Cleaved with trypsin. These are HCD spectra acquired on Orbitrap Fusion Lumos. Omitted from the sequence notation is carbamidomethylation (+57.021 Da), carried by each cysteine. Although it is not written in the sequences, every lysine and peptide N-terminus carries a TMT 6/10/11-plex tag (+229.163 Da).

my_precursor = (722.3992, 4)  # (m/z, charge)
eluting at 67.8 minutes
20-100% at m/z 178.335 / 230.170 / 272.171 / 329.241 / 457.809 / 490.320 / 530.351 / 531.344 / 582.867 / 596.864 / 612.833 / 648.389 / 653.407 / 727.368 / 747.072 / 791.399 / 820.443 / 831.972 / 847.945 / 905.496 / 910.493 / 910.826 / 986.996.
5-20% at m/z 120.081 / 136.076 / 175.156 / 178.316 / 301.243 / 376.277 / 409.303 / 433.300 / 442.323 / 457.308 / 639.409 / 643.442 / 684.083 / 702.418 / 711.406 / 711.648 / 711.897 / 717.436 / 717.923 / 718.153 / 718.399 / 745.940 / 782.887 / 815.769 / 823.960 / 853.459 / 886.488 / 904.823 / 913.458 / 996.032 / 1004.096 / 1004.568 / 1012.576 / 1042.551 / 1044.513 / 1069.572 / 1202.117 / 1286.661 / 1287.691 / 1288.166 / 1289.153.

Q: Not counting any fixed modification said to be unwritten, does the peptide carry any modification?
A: No, there is none to report.

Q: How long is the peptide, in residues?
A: It has 21 residues.

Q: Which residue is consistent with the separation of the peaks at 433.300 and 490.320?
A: Measured gap 57.020 versus residue mass 57.021: a match to glycine (G).

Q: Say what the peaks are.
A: 376.277: y1+ +K | 433.300: y2+ +G | 490.320: y3+ +G | 648.389: y5+ +GT | 820.443: y7+ +GD | 612.833: y10++ +FTR | 727.368: y13++ +GGD | 791.399: y14++ +Q | 847.945: y15++ +I | 913.458: y16++ +M | 986.996: y17++ +F | 1044.513: y18++ +D | 815.769: y19+++ +K | 853.459: y20+++ +I | 329.241: b1+ +V | 442.323: b2+ +I | 457.809: b4++ +KD | 531.344: b5++ +F | 596.864: b6++ +M | 653.407: b7++ +I | 717.436: b8++ +Q | 745.940: b9++ +G | 831.972: b11++ +GD | 747.072: b16+++ | 782.887: y14-NH3++ | 301.243: a1+ | 120.081: imm F | 230.170: tag ion

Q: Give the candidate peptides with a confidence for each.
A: VIKDFMIQGGDFTRGDGTGGK
Reliability: 99%

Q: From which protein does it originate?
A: Peptidyl-prolyl cis-trans isomerase B (PPIB, P23284), residues 96 to 116.

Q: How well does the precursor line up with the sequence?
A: m/z (calc) = 722.3992; error = 0.0 ppm.

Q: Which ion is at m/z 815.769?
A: The signal at m/z 815.769 corresponds to y19+++, namely the last 19 residues (KDFMIQGGDFTRGDGTGGK), charge 3+.